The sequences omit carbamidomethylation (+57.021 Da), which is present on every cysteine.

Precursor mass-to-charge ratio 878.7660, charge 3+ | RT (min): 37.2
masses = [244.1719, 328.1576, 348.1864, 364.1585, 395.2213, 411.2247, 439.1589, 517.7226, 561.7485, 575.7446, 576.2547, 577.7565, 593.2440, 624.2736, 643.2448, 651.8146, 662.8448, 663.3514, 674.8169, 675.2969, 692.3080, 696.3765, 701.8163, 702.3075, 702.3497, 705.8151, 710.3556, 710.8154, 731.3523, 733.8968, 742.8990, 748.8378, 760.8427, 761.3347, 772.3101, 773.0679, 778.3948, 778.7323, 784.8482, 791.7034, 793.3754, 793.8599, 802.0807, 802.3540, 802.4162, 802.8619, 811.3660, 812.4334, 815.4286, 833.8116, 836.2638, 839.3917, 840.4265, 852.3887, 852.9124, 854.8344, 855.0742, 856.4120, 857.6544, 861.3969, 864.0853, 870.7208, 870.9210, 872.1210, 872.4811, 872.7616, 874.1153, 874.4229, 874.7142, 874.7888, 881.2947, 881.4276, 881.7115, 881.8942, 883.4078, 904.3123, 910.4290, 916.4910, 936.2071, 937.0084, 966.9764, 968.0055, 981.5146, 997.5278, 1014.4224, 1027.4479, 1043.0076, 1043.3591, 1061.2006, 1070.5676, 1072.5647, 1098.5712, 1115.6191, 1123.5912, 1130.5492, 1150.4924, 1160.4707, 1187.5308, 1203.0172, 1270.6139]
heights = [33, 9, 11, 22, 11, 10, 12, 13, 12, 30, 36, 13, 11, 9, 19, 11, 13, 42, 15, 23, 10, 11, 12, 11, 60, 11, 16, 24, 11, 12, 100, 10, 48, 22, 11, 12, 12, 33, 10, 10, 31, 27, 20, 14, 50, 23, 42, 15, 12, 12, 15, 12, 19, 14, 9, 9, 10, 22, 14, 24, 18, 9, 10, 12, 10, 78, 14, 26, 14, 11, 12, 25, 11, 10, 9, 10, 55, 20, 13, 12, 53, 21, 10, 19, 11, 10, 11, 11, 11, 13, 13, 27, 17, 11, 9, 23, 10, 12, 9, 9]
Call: DDAHGFGALEHPTATTVVLPETMPK (fairly confident)
Observed mass: 2633.276 Da
Stretches of unproven order: A3-H4, G5-F6, A8-H11, T13-T15, P20-T22, M23-K25
Peak labels: int(EHP) at 364.1585 | b4 at 439.1589 | b11^2 at 575.7446 | b12^2 at 624.2736 | b6 at 643.2448 | y6 at 702.3497 | y14-H2O^2 at 733.8968 | y14^2 at 742.8990 | b15^2 at 760.8427 | y23^3 at 802.0807 | b16-H2O^2 at 802.3540 | y15-H2O^2 at 802.4162 | b16-H2O^2 M+1 at 802.8619 | b16^2 at 811.3660 | y7 at 815.4286 | y24^3 at 840.4265 | prec-H2O^3 at 872.7616 | b18^2 at 910.4290 | b19^2 at 966.9764 | y18^2 at 968.0055 | y21^2 at 1098.5712 | b22^2 at 1130.5492 | b11 at 1150.4924

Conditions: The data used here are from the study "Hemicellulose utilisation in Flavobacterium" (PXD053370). Biological source: Flavobacterium sp. F52. Sample details: strain: DSM2064 (UW101); material: whole cells; medium: minimal A medium with xyloglucan. The digest was prepared with trypsin. Acquired on Orbitrap Fusion.